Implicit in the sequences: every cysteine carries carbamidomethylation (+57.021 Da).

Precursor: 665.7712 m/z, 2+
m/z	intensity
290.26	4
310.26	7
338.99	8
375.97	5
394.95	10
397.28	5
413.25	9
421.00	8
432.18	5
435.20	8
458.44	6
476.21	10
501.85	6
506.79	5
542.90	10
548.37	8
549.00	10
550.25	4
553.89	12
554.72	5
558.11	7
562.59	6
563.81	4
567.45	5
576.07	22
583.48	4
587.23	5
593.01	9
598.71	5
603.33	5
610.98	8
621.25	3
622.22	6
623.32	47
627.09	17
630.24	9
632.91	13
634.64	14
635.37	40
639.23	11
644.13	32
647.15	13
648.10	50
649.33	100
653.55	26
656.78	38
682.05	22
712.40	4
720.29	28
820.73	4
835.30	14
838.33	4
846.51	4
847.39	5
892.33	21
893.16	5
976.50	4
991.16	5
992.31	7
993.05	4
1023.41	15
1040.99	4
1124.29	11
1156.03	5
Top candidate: [+43.0058]-YTMGDAPDFDR
Confidence: probable
Alternatives: none
Interpreted peaks: 553.89 (y10-H2O++), 649.33 (y5), 656.78 (precursor-H2O++), 720.29 (y6), 835.30 (y7), 892.33 (y8), 893.16 (y8 isotope), 1023.41 (y9), 1124.29 (y10)

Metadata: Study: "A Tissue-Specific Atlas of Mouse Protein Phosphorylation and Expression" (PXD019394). Sample: Mus musculus. Experimental condition: run type: fraction series; material: testis; extract: phosphopeptides, SCX-IMAC enrichment; fraction: 3. Proteolysis was carried out with trypsin. Spectra were acquired by CID fragmentation; the instrument was LTQ Orbitrap. MS2 resolution: low (0.5 m/z tolerance).